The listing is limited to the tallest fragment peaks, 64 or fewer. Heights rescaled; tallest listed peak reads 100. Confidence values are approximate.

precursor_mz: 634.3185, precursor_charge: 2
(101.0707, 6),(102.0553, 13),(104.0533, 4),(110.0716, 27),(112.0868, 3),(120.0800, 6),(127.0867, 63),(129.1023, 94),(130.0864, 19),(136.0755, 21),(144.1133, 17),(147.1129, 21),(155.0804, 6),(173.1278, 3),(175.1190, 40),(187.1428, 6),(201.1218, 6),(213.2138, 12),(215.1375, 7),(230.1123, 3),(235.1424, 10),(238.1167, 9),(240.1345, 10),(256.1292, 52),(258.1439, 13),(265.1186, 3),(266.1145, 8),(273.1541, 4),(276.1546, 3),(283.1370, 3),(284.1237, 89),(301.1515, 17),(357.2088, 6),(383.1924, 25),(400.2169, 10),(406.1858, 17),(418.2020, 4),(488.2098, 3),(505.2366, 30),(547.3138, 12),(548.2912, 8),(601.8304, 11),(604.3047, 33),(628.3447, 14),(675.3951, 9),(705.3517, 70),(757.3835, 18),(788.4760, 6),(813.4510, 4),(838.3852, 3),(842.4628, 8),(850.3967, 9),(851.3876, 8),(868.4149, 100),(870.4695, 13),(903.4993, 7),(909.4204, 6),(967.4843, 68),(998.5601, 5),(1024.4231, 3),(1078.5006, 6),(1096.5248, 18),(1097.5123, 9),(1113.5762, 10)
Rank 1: no confident match
Observed mass: 1266.622 Da

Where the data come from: Species of origin: Dreissena polymorpha. The digestion used trypsin. Measured on Q Exactive.